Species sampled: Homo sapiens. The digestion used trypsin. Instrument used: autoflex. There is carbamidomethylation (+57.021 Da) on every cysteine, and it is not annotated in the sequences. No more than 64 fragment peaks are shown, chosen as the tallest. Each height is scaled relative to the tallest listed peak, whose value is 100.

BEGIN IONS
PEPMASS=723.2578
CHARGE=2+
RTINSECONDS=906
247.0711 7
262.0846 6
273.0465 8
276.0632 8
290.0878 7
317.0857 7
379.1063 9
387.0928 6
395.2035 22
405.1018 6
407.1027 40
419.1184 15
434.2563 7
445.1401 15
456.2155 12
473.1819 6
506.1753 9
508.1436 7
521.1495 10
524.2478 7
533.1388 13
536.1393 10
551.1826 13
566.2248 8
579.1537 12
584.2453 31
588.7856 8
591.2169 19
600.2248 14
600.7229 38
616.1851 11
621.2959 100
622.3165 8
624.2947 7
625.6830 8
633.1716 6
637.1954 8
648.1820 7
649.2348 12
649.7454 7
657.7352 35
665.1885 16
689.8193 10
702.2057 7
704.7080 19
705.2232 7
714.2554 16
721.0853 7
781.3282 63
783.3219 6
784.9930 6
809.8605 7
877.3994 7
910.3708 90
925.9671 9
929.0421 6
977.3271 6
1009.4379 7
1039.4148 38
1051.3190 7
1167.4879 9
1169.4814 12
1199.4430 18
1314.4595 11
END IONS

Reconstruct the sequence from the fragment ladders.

The precursor is at m/z 723.2578, its charge is 2+, and its neutral mass is 1444.501 Da.

y ladder, starting at 19.018 for water plus a proton, read from the C-terminus:
y? 395.2035: +376.1857 = an open gap
y? 524.2478: +129.0443 = E
y? 621.2959: +97.0481 = P
y? 781.3282: +160.0323 = C(+57.02)
y? 910.3708: +129.0426 = E
y? 1039.4148: +129.0440 = tentatively E
y? 1199.4430: +160.0282 = C(+57.02)
y? 1314.4595: +115.0165 = D
From the final y ion to the full peptide (MH+): 131.05 = M

b series (read from the N-terminus; start 1.007, a proton):
b2 247.0711: +246.0638 = perhaps D + M (order unknown)
b3 407.1027: +160.0316 = C(+57.02)
b4 536.1393: +129.0366 = tentatively E
b5 665.1885: +129.0492 = E
b? 1051.3190: +386.1305 = an open gap
Remainder from the last b ion to MH+ minus water: 376.18 = an open gap

Together the steps give MDC[gap 129.0366]ECPE[gap 376.1857], with each open stretch written as its mass.

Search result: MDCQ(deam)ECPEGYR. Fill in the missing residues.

Q(deam) accounts for the 129.0366 gap (calc. 129.043).
GYR accounts for the 376.1857 gap (calc. 376.186).
The whole peptide comes to 1444.506 Da, against 1444.501 measured.

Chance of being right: 99%
What each peak is: 247.0711 -> b2, 276.0632 -> int DC, 379.1063 -> a3, 395.2035 -> y3, 407.1027 -> b3, 524.2478 -> y4, 536.1393 -> b4, 579.1537 -> int CQ(deam)EC, 591.2169 -> y9-H2O(2+), 600.2248 -> y9(2+), 621.2959 -> y5, 637.1954 -> a5, 649.2348 -> y10-NH3(2+), 657.7352 -> y10(2+), 665.1885 -> b5, 714.2554 -> p-H2O(2+), 781.3282 -> y6, 910.3708 -> y7, 1039.4148 -> y8, 1051.3190 -> b8, 1199.4430 -> y9, 1314.4595 -> y10